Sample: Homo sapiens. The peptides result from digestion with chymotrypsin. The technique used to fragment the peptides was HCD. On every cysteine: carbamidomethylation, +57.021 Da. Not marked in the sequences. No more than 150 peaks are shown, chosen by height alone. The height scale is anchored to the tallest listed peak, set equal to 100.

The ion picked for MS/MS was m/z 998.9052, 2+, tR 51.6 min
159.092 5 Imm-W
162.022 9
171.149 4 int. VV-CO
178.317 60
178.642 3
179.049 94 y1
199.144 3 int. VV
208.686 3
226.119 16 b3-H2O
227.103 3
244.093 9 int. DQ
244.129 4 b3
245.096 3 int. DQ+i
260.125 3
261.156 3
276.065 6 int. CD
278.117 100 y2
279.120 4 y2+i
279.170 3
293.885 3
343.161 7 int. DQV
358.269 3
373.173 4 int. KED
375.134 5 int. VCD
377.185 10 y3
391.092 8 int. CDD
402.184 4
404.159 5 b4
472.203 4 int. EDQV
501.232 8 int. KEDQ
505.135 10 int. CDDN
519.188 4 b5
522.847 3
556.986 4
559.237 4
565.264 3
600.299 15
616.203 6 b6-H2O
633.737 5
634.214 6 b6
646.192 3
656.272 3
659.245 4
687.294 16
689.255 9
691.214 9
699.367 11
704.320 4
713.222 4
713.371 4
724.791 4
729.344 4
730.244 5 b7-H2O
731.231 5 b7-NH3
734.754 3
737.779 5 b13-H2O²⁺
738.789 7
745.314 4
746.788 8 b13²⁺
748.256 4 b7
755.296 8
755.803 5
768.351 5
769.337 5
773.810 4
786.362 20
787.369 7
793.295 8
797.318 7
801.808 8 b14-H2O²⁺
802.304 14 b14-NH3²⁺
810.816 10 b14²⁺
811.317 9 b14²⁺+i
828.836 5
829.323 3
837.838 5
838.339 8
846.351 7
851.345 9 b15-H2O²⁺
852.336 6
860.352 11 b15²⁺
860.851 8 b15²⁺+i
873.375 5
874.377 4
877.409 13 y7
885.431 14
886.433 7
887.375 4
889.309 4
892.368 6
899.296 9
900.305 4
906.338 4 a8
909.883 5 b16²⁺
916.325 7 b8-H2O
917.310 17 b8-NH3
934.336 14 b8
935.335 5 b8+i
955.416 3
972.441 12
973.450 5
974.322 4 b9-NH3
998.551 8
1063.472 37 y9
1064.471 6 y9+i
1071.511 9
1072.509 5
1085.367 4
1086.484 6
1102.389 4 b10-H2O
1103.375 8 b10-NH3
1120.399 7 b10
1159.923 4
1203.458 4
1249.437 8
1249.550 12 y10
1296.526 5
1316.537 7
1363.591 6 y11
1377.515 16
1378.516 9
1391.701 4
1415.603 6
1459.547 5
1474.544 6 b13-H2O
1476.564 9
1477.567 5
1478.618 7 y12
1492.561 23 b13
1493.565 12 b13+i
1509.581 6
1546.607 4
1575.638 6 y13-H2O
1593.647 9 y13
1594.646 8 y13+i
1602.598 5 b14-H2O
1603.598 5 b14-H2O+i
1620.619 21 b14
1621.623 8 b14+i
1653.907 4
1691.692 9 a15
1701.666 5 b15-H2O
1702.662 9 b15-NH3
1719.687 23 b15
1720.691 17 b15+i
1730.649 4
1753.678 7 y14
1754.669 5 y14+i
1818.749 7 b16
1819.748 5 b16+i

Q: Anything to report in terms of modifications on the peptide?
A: No, there is none to report.

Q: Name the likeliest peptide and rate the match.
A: GSVCDDNWGEKEDQVVC [99%]

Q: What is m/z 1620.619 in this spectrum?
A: The ion b14 accounts for m/z 1620.619: the first 14 residues (GSVCDDNWGEKEDQ), charge 1+.

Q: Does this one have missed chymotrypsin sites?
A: 1, after W8.

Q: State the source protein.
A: CD5 antigen-like (CD5L, O43866), residues 266 to 282.